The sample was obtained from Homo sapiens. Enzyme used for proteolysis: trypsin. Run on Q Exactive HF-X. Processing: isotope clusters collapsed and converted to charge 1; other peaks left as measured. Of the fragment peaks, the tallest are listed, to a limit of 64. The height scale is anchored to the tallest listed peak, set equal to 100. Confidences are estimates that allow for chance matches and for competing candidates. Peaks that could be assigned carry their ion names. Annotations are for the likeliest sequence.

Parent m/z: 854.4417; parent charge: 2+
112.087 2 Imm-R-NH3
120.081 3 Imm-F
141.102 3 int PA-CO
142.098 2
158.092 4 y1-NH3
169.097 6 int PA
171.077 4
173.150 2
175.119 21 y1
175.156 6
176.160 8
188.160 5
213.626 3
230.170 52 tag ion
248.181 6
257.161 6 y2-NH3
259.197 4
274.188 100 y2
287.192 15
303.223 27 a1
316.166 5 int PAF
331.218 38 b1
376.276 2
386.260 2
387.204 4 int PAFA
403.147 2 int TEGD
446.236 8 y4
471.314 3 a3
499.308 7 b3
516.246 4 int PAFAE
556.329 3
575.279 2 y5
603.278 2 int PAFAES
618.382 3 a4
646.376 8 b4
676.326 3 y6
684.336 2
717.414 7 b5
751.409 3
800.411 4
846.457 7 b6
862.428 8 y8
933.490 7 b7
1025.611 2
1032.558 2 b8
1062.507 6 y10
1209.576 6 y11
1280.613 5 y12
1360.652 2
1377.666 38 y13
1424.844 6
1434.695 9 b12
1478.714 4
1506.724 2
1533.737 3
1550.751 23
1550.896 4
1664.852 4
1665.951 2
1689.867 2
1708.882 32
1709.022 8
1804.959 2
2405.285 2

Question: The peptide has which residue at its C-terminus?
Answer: The residue is arginine (R).

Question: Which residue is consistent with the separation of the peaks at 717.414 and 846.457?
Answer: Gap: 129.043 | Match: glutamate (E) | Residue mass: 129.043

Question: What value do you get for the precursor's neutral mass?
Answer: Taking the proton mass 1.00728 off the m/z and then multiplying by 2 gives 1706.869 Da.

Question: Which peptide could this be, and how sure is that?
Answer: [+229.1629]-TPAFAESVTEGDVR (99%)

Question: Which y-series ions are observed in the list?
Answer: y1, y2, y4, y5, y6, y8, y10, y11, y12 and y13.